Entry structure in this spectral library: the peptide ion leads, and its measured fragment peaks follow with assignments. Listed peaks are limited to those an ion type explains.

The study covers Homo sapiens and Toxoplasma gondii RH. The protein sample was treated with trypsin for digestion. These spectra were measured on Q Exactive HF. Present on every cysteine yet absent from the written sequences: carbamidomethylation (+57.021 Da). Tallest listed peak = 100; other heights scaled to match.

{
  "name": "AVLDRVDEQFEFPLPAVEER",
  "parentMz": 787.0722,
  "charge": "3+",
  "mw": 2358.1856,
  "m_z": [120.0812, 304.1624, 350.6858, 513.7661, 532.2751, 587.3015, 603.3117, 683.3357, 700.3636, 769.4222, 813.4486, 870.4665, 880.4477, 898.4666, 910.5010, 998.5232, 1008.5084, 1026.5236, 1057.5706, 1095.0511, 1145.5944, 1173.5956, 1186.6102, 1274.6434, 1302.6360, 1421.7039, 1449.7065],
  "height": [3, 2, 5, 2, 2, 2, 4, 3, 45, 8, 8, 2, 2, 14, 100, 5, 2, 44, 28, 6, 7, 16, 11, 16, 59, 16, 22],
  "assignment": ["immonium F", "y2", "y6^2", "b9^2", "y4", "b10^2", "y5", "y6-NH3", "y6", "b7", "y7", "a8", "b8-H2O", "b8", "y8", "a9", "b9-H2O", "b9", "y9", "y18^2", "a10", "b10", "y10", "a11", "b11", "a12", "b12"]
}
Reliability: high

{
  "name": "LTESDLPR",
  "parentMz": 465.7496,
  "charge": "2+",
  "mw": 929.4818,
  "m_z": [175.1194, 187.1445, 197.1287, 255.1456, 272.1723, 385.2570, 500.2875, 587.3162, 698.3470, 716.3602, 799.3998, 817.4069],
  "height": [9, 4, 4, 7, 9, 24, 5, 45, 14, 100, 9, 75],
  "assignment": ["y1", "a2", "b2-H2O", "y2-NH3", "y2", "y3", "y4", "y5", "y6-H2O", "y6", "y7-H2O", "y7"]
}
Reliability: high

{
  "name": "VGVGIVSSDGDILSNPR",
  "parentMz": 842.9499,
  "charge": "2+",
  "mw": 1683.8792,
  "m_z": [313.1886, 327.2032, 586.3346, 699.4200, 814.4456, 871.4660, 986.4877, 1073.5211, 1142.5355, 1160.5547, 1241.6115, 1259.6261, 1429.7330],
  "height": [4, 4, 4, 12, 3, 20, 15, 35, 4, 100, 5, 96, 14],
  "assignment": ["b4", "internal GVGI", "y5", "y6", "b9", "b10", "b11", "y10", "y11-H2O", "y11", "y12-H2O", "y12", "y14"]
}
Reliability: high

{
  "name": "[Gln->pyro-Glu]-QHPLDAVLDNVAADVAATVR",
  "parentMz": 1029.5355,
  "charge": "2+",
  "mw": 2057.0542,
  "m_z": [110.0721, 175.1188, 201.1250, 221.1053, 249.0988, 326.1731, 397.2088, 431.2431, 459.2345, 574.2614, 616.3796, 645.3033, 744.3588, 802.4391, 873.4838, 1086.5807, 1201.6144, 1314.7000, 1413.7660],
  "height": [1, 2, 1, 1, 4, 7, 5, 4, 4, 16, 10, 34, 12, 11, 17, 48, 55, 100, 21],
  "assignment": ["immonium H", "y1", "internal TV", "a2", "b2", "internal PLD", "internal PLDA", "a4", "b4", "b5", "y6", "b6", "b7", "y8", "y9", "y11", "y12", "y13", "y14"]
}
Reliability: high

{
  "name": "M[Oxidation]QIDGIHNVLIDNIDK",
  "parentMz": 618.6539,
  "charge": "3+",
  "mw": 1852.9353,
  "m_z": [262.1398, 489.2688, 586.2751, 590.8196, 604.2970, 699.3674, 717.3818, 830.4543, 929.5287, 1043.5801],
  "height": [18, 24, 38, 34, 49, 18, 49, 100, 48, 92],
  "assignment": ["y2", "y4", "y5-H2O", "y10^2", "y5", "y6-H2O", "y6", "y7", "y8", "y9"]
}
Reliability: high

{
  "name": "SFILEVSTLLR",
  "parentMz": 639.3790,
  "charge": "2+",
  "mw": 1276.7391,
  "m_z": [120.0813, 175.1192, 207.1131, 235.1079, 348.1914, 502.3377, 589.3660, 688.4314, 817.4753, 930.5659, 1043.6521],
  "height": [6, 6, 9, 8, 4, 2, 15, 29, 56, 100, 31],
  "assignment": ["immonium F", "y1", "a2", "b2", "b3", "y4", "y5", "y6", "y7", "y8", "y9"]
}
Reliability: high